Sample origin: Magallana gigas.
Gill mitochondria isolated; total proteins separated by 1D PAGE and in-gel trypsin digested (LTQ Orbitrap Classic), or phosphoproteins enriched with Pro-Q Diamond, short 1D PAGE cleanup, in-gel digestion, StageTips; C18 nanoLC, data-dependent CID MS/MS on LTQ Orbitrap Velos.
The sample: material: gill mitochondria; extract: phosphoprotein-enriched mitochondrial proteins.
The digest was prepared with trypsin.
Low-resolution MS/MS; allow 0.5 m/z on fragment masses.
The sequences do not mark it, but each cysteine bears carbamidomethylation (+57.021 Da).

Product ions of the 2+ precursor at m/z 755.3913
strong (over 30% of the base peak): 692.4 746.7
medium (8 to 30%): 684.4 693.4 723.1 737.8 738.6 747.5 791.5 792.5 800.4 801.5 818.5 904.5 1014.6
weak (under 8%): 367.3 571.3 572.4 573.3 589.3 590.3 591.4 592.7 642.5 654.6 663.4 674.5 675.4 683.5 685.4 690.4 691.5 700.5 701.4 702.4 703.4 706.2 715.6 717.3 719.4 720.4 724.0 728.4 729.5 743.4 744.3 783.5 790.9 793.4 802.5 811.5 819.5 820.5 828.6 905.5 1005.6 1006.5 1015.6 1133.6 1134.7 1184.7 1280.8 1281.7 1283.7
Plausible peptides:
1. QTFQTIVPNNYGK: high
Modifications: none
Chemical formula: C68H104N18O21
Precursor mass error: +3.8 ppm
Share of listed intensity explained: 60%
Backbone bonds with an ion: 6 of 12
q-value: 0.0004
Neutral mass: 1508.768 Da
Residues whose order the peaks leave open: Q1-T2, F3-Q4, P8-N10, Y11-K13
Marked peaks:
y3	367.3
b5-NH3	589.3
y6-NH3	675.4
y6	692.4
y6 M+1	693.4
b6-H2O	701.4
b6	719.4
precursor-H2O^2	746.7
y7	791.5
y7 M+1	792.5
b7-H2O	800.4
b7-NH3	801.5
b7-NH3 M+1	802.5
b7	818.5
b7 M+1	819.5
y8	904.5
y8 M+1	905.5
y9	1005.6
y9 M+1	1006.5
y11	1280.8
y11 M+1	1281.7